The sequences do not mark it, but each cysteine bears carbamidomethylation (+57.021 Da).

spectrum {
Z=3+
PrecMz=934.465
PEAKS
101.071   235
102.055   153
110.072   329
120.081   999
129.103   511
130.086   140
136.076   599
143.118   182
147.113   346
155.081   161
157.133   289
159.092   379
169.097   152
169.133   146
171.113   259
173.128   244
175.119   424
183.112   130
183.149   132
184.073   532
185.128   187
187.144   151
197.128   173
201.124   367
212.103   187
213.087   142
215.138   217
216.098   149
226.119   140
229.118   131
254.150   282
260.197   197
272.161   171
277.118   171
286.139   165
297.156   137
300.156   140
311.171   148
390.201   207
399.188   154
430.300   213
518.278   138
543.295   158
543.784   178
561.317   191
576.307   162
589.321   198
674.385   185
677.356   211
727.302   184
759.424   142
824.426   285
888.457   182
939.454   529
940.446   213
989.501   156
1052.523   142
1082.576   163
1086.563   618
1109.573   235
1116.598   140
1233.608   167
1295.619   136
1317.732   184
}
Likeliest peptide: ALSLSTNASFSVESLANGIDFTSSINR, 90%
Chemical formula: C120H193N33O44
Theoretical neutral mass: 2800.3879 Da
Backbone bonds with an ion: 9 of 26
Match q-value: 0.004
From protein: Chaperone dnaK (NCU00692, Q7SHW2)
Protein positions: 283-309
Species: Neurospora crassa
Measured neutral mass: 2800.373 Da
Residues the ladder does not order: A1-L2, L4-N17, S23-N26
Explained peaks: 175.119 (y1), 576.307 (y5), 677.356 (y6), 824.426 (y7), 939.454 (y8), 1052.523 (y9), 1109.573 (y10), 185.128 (b2), 272.161 (b3), 254.150 (b3-H2O), 157.133 (a2), 286.139 (int GID), 102.055 (Imm-E), 120.081 (Imm-F)

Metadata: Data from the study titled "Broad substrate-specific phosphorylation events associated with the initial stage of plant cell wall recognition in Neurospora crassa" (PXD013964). The biological material was derived from Neurospora crassa. Sample conditions: strain: FGSC 2489; genotype: wild type; medium: Vogel's salts, pre-grown on 2% sucrose; treatment: glucomannodextrins; dose: 2 mM; time: 2 minute. Proteolytic enzyme: trypsin. Acquisition instrument: Q Exactive.